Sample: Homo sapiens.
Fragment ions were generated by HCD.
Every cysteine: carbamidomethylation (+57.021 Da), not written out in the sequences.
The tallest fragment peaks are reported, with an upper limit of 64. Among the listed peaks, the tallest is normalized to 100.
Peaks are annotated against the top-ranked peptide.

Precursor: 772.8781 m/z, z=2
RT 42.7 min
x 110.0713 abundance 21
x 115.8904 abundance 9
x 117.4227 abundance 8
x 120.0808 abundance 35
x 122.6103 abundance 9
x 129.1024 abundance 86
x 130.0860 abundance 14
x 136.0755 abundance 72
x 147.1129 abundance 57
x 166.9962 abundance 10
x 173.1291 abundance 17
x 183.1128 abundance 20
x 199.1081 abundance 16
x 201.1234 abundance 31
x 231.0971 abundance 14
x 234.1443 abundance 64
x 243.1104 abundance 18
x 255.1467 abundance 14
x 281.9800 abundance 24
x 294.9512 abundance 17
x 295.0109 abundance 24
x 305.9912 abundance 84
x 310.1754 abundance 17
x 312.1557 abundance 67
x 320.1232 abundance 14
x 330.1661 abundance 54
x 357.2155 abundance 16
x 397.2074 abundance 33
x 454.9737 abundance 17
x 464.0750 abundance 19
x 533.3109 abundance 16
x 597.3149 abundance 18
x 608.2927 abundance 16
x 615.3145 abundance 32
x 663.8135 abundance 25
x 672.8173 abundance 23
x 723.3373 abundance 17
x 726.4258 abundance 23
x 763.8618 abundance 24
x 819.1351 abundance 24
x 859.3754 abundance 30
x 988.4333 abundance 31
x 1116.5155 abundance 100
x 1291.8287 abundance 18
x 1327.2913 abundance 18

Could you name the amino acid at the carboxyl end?
Lysine (K)

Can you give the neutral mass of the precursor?
From (m/z − 1.00728) × 2 we get 1543.742 Da.

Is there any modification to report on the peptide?
None.

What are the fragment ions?
ion	m/z
y1	147.1129
y2	234.1443
y3	397.2074
y5	615.3145
y7	859.3754
y8	988.4333
y9	1116.5155
y10²⁺	608.2927
y11²⁺	672.8173
y12²⁺	723.3373
b2	201.1234
b3	330.1661
y1-H2O	129.1024
y1-NH3	130.0860
y11-H2O²⁺	663.8135
b2-H2O	183.1128
b3-H2O	312.1557
a2	173.1291
prec-H2O²⁺	763.8618
internal-TE	231.0971
internal-EVK	357.2155
imm F	120.0808
imm Y	136.0755

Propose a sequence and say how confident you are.
VTEVKEEDAFYSK
Confidence in the match: secure

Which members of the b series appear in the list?
b2 and b3.

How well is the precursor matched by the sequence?
A theoretical m/z of 772.8776 puts the error at +0.7 ppm.

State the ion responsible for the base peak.
The ion observed at m/z 1116.5155 is y9. It represents the last 9 residues (KEEDAFYSK), charge 1+.

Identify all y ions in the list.
y1, y2, y3, y5, y7, y8, y9, y10, y11 and y12.